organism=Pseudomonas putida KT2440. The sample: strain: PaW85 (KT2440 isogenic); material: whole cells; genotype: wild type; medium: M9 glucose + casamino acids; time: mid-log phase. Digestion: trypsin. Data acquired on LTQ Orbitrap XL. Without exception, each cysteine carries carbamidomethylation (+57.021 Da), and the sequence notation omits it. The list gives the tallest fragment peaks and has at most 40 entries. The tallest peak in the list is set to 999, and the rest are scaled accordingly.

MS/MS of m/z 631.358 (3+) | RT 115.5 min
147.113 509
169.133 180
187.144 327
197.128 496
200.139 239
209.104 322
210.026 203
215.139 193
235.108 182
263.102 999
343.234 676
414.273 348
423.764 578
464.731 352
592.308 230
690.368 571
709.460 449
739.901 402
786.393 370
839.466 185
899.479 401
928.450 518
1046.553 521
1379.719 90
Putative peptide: LTAKVPVHFINEEAPVK (99%)
Monoisotopic mass: 1891.0567 Da
Share of listed intensity explained: 70%
Bonds covered: 10 of 16
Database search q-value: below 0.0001
Precursor neutral mass: 1891.052 Da
Residues the ladder does not order: L1-T2, A3-K4, P6-V7, N11-E13, P15-V16
Ions assigned: y1 147.113; a2 187.144; b2-H2O 197.128; internal AK 200.139; b2 215.139; y3 343.234; b4 414.273; b8++ 423.764; y10++ 592.308; y12++ 690.368; b7 709.460; b13++ 739.901; y7 786.393; y15++ 839.466; y8 899.479; y9 1046.553; y12 1379.719